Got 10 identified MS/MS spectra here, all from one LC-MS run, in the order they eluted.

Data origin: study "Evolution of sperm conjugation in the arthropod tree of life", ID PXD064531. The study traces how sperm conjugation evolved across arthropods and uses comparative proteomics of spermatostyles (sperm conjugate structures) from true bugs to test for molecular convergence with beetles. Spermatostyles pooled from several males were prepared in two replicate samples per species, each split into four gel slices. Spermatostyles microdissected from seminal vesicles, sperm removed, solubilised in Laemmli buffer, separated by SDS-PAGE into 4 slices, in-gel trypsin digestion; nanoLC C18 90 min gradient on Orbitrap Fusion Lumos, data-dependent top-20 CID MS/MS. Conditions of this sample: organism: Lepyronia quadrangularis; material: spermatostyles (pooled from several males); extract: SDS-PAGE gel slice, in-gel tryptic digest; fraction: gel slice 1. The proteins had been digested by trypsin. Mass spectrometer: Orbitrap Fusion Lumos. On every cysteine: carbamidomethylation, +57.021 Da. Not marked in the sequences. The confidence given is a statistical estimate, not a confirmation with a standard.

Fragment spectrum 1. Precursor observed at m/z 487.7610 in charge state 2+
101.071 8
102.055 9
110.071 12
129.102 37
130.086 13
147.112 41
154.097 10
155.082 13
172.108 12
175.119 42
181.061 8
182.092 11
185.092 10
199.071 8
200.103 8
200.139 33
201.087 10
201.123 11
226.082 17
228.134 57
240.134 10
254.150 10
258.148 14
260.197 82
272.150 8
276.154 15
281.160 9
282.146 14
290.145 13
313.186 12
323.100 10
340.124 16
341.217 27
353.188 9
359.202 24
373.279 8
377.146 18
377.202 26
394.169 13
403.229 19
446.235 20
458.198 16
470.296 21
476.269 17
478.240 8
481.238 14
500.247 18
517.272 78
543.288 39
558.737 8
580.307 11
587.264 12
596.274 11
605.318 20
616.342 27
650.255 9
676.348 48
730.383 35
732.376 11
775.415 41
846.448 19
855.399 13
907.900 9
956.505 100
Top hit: QAVAEVTEK (secure, 99%)
Mods: none
Elemental formula: C41H71N11O16
Backbone bonds with an ion: 8 of 8
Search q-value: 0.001
Observed mass: 973.507 Da
Order taken from the database: none
Assigned peaks: y1 (147.112), y2 (276.154), y3 (377.202), y4 (476.269), y5 (605.318), y6 (676.348), y7 (775.415), y8 (846.448), b2 (200.103), y1-18 (129.102), y1-17 (130.086), y2-18 (258.148), b2-18 (182.092), b3-18 (281.160), b3-17 (282.146), b5-18 (481.238), b6-18 (580.307), a1 (101.071), a2 (172.108), imm(E) (102.055)

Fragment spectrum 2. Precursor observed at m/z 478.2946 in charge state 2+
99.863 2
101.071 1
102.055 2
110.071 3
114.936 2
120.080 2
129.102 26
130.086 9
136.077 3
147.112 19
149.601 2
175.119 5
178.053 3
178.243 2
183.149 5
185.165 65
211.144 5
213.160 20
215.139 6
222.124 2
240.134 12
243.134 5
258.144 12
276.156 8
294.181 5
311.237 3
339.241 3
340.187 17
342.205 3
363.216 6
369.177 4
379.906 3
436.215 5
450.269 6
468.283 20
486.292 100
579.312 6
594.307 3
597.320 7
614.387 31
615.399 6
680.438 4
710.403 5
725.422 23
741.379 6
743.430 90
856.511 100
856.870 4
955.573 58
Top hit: VLEKPLEK (secure, 99%)
Mods: none
Elemental formula: C44H78N10O13
Backbone bonds with an ion: 6 of 7
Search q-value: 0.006
Observed mass: 954.575 Da
Order taken from the database: P5-L6
Assigned peaks: y1 (147.112), y2 (276.156), y4 (486.292), y5 (614.387), y6 (743.430), y7 (856.511), b2 (213.160), b3 (342.205), b6 (680.438), y1-18 (129.102), y1-17 (130.086), y2-18 (258.144), y4-18 (468.283), y6-18 (725.422), y6-18^2 (363.216), a2 (185.165), PL-28 internal (183.149), PL internal (211.144), LE-28 internal (215.139), LE internal (243.134), KPL internal (339.241), PLE internal (340.187), imm(E) (102.055)

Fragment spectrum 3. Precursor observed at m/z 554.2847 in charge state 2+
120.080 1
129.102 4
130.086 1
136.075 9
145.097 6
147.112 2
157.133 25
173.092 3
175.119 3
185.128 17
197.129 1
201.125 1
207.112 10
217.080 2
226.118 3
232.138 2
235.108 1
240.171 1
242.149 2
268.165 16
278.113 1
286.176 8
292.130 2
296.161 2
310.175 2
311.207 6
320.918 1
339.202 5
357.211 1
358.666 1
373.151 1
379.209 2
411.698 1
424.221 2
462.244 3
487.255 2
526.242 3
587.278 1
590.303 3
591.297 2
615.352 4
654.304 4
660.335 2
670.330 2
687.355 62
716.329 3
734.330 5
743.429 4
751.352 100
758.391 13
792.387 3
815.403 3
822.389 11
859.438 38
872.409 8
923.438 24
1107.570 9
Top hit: AITAPQM[Oxidation]FGR (secure, 99%)
Mods: oxidation on M7
Elemental formula: C48H78N14O14S
Backbone bonds with an ion: 8 of 9
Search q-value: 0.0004
Observed mass: 1106.555 Da
Order taken from the database: A1-I2
Assigned peaks: y1 (175.119), y2 (232.138), y3 (379.209), y4 (526.242), y5 (654.304), y6 (751.352), y7 (822.389), y7^2 (411.698), y8 (923.438), b2 (185.128), b3 (286.176), b4 (357.211), y4-64 (462.244), y5-64 (590.303), y6-64 (687.355), y6-17 (734.330), y7-64 (758.391), y8-64 (859.438), b3-18 (268.165), b4-18 (339.202), a2 (157.133), TA-28 internal (145.097), TA internal (173.092), PQ internal (226.118), PQM[Oxidation] internal (373.151), imm(F) (120.080)

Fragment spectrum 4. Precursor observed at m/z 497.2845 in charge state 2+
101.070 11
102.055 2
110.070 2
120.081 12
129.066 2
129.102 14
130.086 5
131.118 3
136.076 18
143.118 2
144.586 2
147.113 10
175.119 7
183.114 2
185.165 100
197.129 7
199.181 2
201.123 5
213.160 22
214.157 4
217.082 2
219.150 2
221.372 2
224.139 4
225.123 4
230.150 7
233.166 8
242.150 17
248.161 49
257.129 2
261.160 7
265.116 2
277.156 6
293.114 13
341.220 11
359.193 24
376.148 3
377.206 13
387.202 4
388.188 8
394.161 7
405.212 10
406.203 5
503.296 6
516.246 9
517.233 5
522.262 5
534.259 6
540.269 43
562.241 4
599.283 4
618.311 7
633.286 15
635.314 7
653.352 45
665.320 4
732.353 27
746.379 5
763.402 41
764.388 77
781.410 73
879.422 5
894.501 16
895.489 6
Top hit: VIQLYETK (secure, 99%)
Mods: none
Elemental formula: C46H76N10O14
Backbone bonds with an ion: 7 of 7
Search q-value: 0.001
Observed mass: 992.554 Da
Order taken from the database: none
Assigned peaks: y1 (147.113), y2 (248.161), y3 (377.206), y4 (540.269), y5 (653.352), y6 (781.410), y7 (894.501), b2 (213.160), b3 (341.220), y1-18 (129.102), y1-17 (130.086), y2-18 (230.150), y3-18 (359.193), y4-18 (522.262), y6-18 (763.402), y6-17 (764.388), a2 (185.165), IQ-28 internal (214.157), IQ internal (242.150), LY internal (277.156), YE internal (293.114), YET-18 internal (376.148), YET internal (394.161), QLY internal (405.212), QLYE internal (534.259), imm(Q) (101.070), imm(E) (102.055), imm(Y) (136.076)

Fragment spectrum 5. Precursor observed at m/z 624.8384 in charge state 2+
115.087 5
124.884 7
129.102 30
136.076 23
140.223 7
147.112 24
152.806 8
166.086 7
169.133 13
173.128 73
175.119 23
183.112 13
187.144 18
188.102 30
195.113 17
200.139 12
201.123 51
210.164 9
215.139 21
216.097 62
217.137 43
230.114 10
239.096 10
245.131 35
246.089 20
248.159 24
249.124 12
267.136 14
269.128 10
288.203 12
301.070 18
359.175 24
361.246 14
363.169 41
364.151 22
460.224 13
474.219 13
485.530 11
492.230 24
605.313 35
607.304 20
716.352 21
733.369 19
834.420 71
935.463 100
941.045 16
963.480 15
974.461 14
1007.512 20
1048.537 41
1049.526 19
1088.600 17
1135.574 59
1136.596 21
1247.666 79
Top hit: ISLTTQLEDTK (secure, 99%)
Mods: none
Elemental formula: C53H93N13O21
Backbone bonds with an ion: 9 of 10
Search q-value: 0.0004
Observed mass: 1247.662 Da
Order taken from the database: E8-D9
Assigned peaks: y1 (147.112), y2 (248.159), y4 (492.230), y5 (605.313), y6 (733.369), y7 (834.420), y8 (935.463), y9 (1048.537), y10 (1135.574), b2 (201.123), y1-18 (129.102), y4-18 (474.219), y6-17 (716.352), b2-18 (183.112), a2 (173.128), LT-28 internal (187.144), LT internal (215.139), TQ internal (230.114)

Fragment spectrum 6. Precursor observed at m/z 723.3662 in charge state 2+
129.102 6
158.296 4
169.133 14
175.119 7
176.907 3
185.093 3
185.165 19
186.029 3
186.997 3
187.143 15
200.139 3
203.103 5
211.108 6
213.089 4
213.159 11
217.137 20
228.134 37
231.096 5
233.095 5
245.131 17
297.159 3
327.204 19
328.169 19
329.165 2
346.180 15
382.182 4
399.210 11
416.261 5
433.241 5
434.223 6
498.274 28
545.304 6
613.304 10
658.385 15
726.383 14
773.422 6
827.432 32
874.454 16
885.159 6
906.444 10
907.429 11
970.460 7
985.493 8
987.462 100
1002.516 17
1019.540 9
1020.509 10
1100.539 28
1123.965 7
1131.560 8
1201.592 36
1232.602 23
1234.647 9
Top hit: IMTICTIDVHSR (secure, 99%)
Mods: only the fixed ones
Elemental formula: C60H104N18O19S2
Backbone bonds with an ion: 9 of 11
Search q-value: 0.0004
Observed mass: 1444.718 Da
Order taken from the database: I1-M2, H10-S11
Assigned peaks: y1 (175.119), y3 (399.210), y4 (498.274), y5 (613.304), y6 (726.383), y7 (827.432), y8 (987.462), y9 (1100.539), y10 (1201.592), b2 (245.131), b3 (346.180), y3-17 (382.182), b3-18 (328.169), a2 (217.137), MT internal (233.095)

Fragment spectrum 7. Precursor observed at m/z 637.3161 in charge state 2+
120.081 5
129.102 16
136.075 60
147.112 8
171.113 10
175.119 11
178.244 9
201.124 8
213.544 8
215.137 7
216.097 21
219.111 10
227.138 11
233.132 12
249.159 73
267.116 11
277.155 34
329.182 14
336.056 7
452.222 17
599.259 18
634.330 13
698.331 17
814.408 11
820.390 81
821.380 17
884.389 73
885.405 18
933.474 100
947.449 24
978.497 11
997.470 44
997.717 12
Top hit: YLIGEVM[Oxidation]YGGR (secure, 99%)
Mods: oxidation on M7
Elemental formula: C57H88N14O17S
Backbone bonds with an ion: 6 of 10
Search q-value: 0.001
Observed mass: 1272.618 Da
Order taken from the database: Y1-L2, G4-E5, Y8-G10
Assigned peaks: y1 (175.119), y4 (452.222), y5 (599.259), y6 (698.331), y8 (884.389), y9 (997.470), b2 (277.155), y6-64 (634.330), y8-64 (820.390), y9-64 (933.474), b9-64 (978.497), a2 (249.159), IG internal (171.113), imm(Y) (136.075)

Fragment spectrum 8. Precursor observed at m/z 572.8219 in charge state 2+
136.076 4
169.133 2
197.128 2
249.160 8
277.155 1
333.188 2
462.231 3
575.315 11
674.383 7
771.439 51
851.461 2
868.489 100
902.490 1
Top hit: YIPPVLEASR (secure, 99%)
Mods: none
Elemental formula: C53H85N13O15
Backbone bonds with an ion: 6 of 9
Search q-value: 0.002
Observed mass: 1143.629 Da
Order taken from the database: Y1-I2, A8-R10
Assigned peaks: y3 (333.188), y4 (462.231), y5 (575.315), y6 (674.383), y7 (771.439), y8 (868.489), b2 (277.155), y8-17 (851.461), a2 (249.160), PV-28 internal (169.133), PV internal (197.128), imm(Y) (136.076)

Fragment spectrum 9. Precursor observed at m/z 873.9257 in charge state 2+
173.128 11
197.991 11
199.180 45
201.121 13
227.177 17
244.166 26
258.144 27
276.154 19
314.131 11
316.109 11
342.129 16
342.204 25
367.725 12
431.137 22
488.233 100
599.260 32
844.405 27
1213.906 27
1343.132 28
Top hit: LLDAEDVFVEQPDEK (probable, 90%)
Mods: none
Elemental formula: C77H119N17O29
Backbone bonds with an ion: 5 of 14
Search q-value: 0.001
Observed mass: 1745.837 Da
Order taken from the database: A4-F8, V9-Q11, P12-D13, E14-K15
Assigned peaks: y2 (276.154), y4 (488.233), y7 (844.405), b2 (227.177), b3 (342.204), y2-18 (258.144), y5-17 (599.260), a2 (199.180), PDE internal (342.129), DAED internal (431.137)

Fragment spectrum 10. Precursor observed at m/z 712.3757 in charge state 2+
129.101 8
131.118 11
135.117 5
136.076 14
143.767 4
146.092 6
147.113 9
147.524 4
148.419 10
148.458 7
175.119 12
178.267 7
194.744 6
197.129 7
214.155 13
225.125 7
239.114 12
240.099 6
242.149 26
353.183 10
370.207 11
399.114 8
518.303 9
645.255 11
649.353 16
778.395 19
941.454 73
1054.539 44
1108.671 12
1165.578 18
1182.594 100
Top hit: IQQIYEMMIVR (secure, 99%)
Mods: none
Elemental formula: C63H106N16O17S2
Backbone bonds with an ion: 7 of 10
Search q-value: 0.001
Observed mass: 1422.737 Da
Order taken from the database: I1-Q2, M8-V10
Assigned peaks: y1 (175.119), y4 (518.303), y5 (649.353), y6 (778.395), y7 (941.454), y8 (1054.539), y9 (1182.594), b2 (242.149), b3 (370.207), y9-17 (1165.578), b2-17 (225.125), b3-17 (353.183), a2 (214.155), imm(Y) (136.076)